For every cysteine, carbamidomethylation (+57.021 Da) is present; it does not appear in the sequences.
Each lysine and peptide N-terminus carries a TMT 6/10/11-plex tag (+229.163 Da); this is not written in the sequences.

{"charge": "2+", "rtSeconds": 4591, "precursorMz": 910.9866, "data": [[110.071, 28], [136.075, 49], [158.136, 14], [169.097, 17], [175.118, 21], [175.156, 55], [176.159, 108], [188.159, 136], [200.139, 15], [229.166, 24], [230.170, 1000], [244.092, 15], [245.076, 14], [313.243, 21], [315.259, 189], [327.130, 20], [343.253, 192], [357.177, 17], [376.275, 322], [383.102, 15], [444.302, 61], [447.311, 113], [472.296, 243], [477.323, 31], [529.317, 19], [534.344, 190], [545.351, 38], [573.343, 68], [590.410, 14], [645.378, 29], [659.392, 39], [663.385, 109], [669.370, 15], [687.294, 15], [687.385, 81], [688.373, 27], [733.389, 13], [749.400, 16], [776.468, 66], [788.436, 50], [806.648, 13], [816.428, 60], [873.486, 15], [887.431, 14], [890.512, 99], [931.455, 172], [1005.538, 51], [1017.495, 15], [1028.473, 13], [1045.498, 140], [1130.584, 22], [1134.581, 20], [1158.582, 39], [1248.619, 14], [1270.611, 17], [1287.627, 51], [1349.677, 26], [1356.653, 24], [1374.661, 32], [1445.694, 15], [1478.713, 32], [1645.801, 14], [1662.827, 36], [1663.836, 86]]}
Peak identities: 376.275 y1 +K | 447.311 y2 +A | 534.344 y3 +S | 663.385 y4 +E | 776.468 y5 +L | 890.512 y6 +N | 1005.538 y7 +N(deam) | 1134.581 y8 +E | 1248.619 y9 +N | 1349.677 y10 +T | 1478.713 y11 +E | 343.253 b1 +I | 472.296 b2 +E | 573.343 b3 +T | 687.385 b4 +N | 816.428 b5 +E | 931.455 b6 +N(deam) | 1045.498 b7 +N | 1158.582 b8 +L | 1287.627 b9 +E | 1374.661 b10 +S | 1445.694 b11 +A | 645.378 y4-H2O | 873.486 y6-NH3 | 669.370 b4-H2O | 1028.473 b7-NH3 | 1356.653 b10-H2O | 315.259 a1 | 444.302 a2 | 545.351 a3 | 659.392 a4 | 788.436 a5 | 1130.584 a8 | 244.092 int. NE | 245.076 int. EN(deam) | 357.177 int. NLE | 230.170 tag ion
Candidate peptides:
#1 IETNEN(deam)NLESAK | secure, 99%
Mass error: +0.9 ppm
Bond coverage: 11 of 11
Protein: Cytoskeleton-associated protein 4 (CKAP4, Q07065)
Protein positions: 567-578
Residues whose order the peaks leave open: none

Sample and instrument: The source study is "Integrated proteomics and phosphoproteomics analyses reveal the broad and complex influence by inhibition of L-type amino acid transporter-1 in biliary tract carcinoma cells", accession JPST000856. Species of origin: Homo sapiens. Peptides were produced with trypsin as the protease. Tandem mass spectra were obtained on Q Exactive.